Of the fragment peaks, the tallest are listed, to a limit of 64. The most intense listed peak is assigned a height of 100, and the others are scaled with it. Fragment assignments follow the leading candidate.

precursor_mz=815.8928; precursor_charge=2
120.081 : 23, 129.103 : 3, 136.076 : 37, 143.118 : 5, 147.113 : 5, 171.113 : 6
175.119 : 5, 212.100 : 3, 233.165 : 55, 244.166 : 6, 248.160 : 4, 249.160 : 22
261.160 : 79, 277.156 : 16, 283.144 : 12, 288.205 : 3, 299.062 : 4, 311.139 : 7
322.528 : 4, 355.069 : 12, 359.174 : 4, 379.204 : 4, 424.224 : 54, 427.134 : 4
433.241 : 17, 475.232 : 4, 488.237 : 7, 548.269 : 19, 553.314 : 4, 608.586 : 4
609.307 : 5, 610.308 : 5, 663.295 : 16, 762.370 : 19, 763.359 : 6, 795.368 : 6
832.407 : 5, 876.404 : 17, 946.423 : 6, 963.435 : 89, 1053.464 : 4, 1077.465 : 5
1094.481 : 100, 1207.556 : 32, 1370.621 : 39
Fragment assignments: 147.11 y1+; 248.16 y2+; 433.24 y4+; 548.27 y5+; 663.30 y6+; 762.37 y7+; 876.40 y8+; 963.44 y9+; 1094.48 y10+; 1207.56 y11+; 1370.62 y12+; 261.16 b2+; 424.22 b3+; 129.10 y1-H2O+; 946.42 y9-NH3+; 1077.47 y10-NH3+; 233.17 a2+; 249.16 int YL-CO; 277.16 int YL; 283.14 int FY-CO; 311.14 int FY; 120.08 immonium F; 136.08 immonium Y
Assignment: LFYLMSNVDDNATK 0.99
Chemical formula: C72H111N17O24S
Theoretical neutral mass: 1629.7709 Da
Share of listed intensity explained: 86%
Bonds covered: 11 of 13
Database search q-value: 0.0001
Neutral mass: 1629.771 Da
Order not fixed by the main ion series: L1-F2, N11-A12

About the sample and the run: Organisms in this study: Spodoptera frugiperda and Trichoplusia ni. Sample details: strain: High Five; material: cells; extract: tryptic peptides, high pH reversed-phase prefractionated; method: MaxQuant Andromeda peak list, HCD FTMS. The peptides come from proteins digested with trypsin. These are deconvoluted peaks, so an ion of higher charge, the precursor included, can appear at its 1+ m/z.